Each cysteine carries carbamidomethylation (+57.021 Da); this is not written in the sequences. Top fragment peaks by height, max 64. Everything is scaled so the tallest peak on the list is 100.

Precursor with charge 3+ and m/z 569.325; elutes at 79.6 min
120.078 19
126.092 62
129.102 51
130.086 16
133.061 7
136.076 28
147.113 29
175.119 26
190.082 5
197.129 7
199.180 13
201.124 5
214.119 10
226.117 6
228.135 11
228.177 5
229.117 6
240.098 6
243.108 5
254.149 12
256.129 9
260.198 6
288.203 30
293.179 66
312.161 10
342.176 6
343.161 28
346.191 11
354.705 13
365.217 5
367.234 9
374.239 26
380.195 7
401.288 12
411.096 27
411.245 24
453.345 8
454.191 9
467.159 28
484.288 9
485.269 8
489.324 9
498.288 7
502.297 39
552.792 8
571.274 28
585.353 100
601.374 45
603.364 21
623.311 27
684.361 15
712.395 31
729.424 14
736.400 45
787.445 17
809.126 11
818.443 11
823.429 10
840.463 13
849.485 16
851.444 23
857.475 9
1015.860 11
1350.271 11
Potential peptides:
1) DKLHEILQQVQNLK, probability 0.99
Mods: none
Elemental formula: C75H128N22O23
Explained intensity: 35%
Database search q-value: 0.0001
Protein's organism: Plasmodium falciparum
What each peak is:
147.11 → y1
260.20 → y2
374.24 → y3
502.30 → y4
601.37 → y5
729.42 → y6
365.22 → y6^2
857.48 → y7
623.31 → b5
312.16 → b5^2
736.40 → b6
849.49 → b7
129.10 → y1-18
130.09 → y1-17
484.29 → y4-18
485.27 → y4-17
712.40 → y6-17
840.46 → y7-17
226.12 → b2-18
342.18 → int(VQN)
380.20 → int(LHE)

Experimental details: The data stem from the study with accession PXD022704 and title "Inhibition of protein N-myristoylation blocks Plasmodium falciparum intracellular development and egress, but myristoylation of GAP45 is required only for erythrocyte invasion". Origin (species): Plasmodium falciparum 3D7. Recorded for this sample: strain: 3D7; material: schizont-stage parasites (saponin-lysed infected erythrocytes); treatment: vehicle (DMSO); time: 11 hours labelling, 34 to 45 hours post-invasion; medium: RPMI 1640 with Albumax II; extract: YnMyr-labelled proteins, neutravidin enriched. Cleaved with trypsin. Recorded on Q Exactive.